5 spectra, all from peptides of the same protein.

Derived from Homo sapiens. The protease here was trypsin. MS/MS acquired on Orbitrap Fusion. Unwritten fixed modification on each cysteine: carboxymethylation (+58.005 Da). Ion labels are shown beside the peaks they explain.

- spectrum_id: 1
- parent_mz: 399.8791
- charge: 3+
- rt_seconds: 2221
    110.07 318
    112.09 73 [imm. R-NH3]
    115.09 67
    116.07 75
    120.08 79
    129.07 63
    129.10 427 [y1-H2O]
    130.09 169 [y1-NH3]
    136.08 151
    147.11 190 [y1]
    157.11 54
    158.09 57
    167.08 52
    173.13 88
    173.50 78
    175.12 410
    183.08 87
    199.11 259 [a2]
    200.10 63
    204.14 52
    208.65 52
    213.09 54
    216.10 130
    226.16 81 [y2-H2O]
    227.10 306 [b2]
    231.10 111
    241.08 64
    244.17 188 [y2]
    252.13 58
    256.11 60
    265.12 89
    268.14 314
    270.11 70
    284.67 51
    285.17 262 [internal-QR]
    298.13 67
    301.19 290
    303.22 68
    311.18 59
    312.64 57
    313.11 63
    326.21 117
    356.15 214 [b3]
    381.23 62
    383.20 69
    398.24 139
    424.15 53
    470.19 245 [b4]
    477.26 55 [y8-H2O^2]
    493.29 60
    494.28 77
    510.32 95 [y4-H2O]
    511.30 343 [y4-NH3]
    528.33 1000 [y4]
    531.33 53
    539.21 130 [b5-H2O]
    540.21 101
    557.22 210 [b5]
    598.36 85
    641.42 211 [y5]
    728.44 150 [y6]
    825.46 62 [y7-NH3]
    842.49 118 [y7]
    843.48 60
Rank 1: PEENSLQRPK
Reliability: secure

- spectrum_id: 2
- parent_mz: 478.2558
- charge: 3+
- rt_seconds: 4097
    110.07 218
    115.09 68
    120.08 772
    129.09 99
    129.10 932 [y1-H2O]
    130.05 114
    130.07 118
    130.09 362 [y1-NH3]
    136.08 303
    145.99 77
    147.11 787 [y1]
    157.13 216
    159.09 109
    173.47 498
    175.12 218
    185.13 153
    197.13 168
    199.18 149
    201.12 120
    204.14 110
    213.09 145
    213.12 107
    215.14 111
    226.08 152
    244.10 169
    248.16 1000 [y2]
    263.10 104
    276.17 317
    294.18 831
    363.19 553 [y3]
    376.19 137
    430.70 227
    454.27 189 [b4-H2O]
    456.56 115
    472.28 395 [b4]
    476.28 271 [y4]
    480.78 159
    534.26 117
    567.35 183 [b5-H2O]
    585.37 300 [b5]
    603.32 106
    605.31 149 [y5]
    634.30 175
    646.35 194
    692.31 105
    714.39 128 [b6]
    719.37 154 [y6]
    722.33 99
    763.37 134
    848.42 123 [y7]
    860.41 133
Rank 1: KLTELENELN(deam)TK
Reliability: secure

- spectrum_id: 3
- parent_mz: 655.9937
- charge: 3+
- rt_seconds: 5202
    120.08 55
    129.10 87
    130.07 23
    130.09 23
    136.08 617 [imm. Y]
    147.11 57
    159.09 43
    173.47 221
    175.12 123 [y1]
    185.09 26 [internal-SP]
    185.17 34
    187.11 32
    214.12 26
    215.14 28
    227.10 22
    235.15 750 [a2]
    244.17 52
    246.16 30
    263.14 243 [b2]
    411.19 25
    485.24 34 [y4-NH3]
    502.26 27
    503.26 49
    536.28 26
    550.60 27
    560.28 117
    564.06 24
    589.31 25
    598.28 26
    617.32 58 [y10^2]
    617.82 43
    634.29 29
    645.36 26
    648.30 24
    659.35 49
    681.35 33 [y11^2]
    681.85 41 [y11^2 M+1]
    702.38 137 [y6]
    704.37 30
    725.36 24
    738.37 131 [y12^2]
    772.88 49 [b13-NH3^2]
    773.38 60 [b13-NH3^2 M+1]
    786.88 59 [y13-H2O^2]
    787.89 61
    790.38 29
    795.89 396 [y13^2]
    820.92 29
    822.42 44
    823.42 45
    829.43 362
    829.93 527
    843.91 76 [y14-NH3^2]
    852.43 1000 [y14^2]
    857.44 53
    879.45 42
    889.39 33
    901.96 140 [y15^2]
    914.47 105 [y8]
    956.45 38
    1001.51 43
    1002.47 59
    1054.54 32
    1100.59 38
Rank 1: YVLS(fo)NQYRPDISPTER
Reliability: probable

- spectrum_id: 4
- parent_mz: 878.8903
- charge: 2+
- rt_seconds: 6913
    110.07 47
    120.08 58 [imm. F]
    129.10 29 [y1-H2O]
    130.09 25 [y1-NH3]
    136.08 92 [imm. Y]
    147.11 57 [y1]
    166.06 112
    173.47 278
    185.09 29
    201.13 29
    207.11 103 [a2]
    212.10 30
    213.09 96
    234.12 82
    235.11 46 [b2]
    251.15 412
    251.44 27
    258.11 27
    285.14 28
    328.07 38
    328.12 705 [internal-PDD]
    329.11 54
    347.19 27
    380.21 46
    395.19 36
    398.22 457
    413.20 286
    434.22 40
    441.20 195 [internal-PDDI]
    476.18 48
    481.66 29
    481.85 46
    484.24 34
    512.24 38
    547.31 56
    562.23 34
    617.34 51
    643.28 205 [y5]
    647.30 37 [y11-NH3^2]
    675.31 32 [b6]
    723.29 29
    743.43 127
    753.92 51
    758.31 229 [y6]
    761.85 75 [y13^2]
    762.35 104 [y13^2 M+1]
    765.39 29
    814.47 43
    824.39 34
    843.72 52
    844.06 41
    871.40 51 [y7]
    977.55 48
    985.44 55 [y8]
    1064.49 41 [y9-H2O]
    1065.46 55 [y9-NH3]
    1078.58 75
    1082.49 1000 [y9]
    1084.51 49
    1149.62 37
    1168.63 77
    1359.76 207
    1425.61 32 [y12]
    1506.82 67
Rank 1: YAPDDIPNIN(deam)STCFK
Reliability: secure

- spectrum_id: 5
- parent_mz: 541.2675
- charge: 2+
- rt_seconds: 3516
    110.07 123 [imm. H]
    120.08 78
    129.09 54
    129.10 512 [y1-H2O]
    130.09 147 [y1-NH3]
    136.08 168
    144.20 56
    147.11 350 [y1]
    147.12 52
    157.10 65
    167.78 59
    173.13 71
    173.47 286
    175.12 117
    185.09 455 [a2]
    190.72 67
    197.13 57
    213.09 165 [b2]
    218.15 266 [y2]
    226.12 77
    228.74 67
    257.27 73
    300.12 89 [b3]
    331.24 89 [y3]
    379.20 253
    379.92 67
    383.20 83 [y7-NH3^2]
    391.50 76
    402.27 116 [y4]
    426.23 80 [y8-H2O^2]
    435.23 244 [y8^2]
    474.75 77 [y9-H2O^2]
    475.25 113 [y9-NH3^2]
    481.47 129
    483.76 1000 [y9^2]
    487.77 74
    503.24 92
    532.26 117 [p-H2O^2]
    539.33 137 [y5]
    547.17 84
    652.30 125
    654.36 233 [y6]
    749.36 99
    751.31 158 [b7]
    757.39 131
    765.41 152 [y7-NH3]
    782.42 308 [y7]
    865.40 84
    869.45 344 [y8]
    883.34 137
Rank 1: DPSQDHALAK
Reliability: secure

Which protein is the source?
Afadin (AFDN, P55196).